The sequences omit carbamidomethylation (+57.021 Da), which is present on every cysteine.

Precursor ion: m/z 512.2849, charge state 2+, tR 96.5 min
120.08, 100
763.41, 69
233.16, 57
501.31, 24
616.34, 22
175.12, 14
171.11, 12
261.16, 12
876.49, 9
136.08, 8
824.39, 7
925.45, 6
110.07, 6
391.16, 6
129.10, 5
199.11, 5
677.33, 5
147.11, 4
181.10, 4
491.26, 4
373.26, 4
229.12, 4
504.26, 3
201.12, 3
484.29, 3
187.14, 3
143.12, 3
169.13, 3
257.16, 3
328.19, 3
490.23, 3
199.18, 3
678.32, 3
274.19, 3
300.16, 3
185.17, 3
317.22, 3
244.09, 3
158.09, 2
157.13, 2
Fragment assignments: 120.08 is imm(F) | 763.41 is y6 | 233.16 is a2 | 501.31 is y4 | 616.34 is y5 | 175.12 is y1 | 261.16 is b2 | 876.49 is y7 | 391.16 is internal-FDQ | 373.26 is y3 | 484.29 is y4-NH3 | 257.16 is y2-NH3 | 490.23 is internal-FDQV | 274.19 is y2 | 244.09 is internal-DQ | 158.09 is y1-NH3
Best match: FLFDQVVR, probability 99%
Modifications: none; Elemental formula: C49H74N12O12; Precursor error: +0.3 ppm; Cleavages seen: 7 of 7; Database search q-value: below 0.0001; Source protein: ADP-L-glycero-D-manno-heptose-6-epimerase (hldD, Q1LQG2); Protein's organism: Cupriavidus metallidurans; Neutral mass: 1022.555 Da; Residues the ladder does not order: none

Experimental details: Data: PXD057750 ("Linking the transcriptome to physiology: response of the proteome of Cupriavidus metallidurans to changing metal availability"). The sample comes from Cupriavidus metallidurans CH34. Sample details: medium: Tris-buffered mineral salt medium with sodium gluconate. Enzyme: trypsin. Mass spectrometer: Orbitrap Exploris 480. Fragmentation method: HCD.